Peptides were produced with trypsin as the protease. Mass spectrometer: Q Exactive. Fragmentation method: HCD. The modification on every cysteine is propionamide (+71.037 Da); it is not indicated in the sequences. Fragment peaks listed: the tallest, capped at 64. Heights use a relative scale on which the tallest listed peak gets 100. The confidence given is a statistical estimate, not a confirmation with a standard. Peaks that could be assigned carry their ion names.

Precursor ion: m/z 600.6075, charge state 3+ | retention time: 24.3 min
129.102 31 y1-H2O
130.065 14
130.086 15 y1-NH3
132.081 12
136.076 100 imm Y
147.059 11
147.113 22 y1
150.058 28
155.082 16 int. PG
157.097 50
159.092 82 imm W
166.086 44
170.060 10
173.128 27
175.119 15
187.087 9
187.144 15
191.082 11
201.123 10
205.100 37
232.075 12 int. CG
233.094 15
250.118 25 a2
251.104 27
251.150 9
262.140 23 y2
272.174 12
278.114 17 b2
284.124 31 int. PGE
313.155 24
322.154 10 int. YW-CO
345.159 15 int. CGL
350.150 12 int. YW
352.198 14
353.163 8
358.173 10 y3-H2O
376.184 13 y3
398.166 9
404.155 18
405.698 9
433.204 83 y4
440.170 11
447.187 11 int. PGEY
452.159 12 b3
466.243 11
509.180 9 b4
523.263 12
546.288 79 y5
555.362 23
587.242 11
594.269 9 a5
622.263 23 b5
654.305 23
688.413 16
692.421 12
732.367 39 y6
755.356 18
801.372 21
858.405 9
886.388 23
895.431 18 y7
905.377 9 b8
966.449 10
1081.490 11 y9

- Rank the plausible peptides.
  NYCGLPGEYWLGNDK
How sure: firm
Competing matches: n/a

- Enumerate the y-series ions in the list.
  y1, y2, y3, y4, y5, y6, y7 and y9.

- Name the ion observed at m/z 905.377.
  That peak, m/z 905.377, is b8: the first 8 residues (NYCGLPGE), charge 1+.

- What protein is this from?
  Fibrinogen beta chain (FGB, P02675), residues 314 to 328.